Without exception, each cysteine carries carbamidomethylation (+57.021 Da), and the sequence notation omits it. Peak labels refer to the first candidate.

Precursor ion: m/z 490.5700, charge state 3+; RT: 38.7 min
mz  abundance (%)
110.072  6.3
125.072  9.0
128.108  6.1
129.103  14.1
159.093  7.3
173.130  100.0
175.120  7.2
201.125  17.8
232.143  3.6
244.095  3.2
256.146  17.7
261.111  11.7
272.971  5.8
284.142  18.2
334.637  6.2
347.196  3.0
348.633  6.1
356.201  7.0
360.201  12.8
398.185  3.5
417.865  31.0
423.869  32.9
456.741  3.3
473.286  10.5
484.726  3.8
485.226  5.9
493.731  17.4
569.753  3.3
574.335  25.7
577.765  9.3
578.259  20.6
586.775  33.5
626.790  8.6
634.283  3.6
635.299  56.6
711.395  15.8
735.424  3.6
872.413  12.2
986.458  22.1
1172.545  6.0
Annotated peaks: imm(H) = 110.072 | imm(W) = 159.093 | a2 = 173.130 | y1 = 175.120 | b2 = 201.125 | y2 = 232.143 | PW-CO internal = 256.146 | PW internal = 284.142 | y6-H2O(2+) = 347.196 | y6(2+) = 356.201 | y3 = 360.201 | y10(3+) = 423.869 | y4 = 473.286 | y8-H2O(2+) = 484.726 | y8(2+) = 493.731 | y5 = 574.335 | y9-H2O(2+) = 577.765 | y9-NH3(2+) = 578.259 | y9(2+) = 586.775 | y10-NH3(2+) = 626.790 | y10(2+) = 635.299 | y6 = 711.395 | y8 = 986.458 | y9 = 1172.545
Candidates: {"TVPWN[Deamidated]CHTIQGR": 0.90}
PTMs: deamidation on N5 | Chemical formula: C63H96N20O19S | Mass error: +0.0 ppm | Matched intensity: 78% | Bonds covered: 9 of 11 | Protein: Dynein axonemal assembly factor 19 (DNAAF19, Q8IW40) | Position in protein: 70-81 | Organism: Homo sapiens | Observed mass: 1468.688 Da | Order not fixed by the main ion series: T1-V2, N5-C6

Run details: Material from Homo sapiens was analysed. The enzyme used for digestion was trypsin. The fragments were produced by HCD.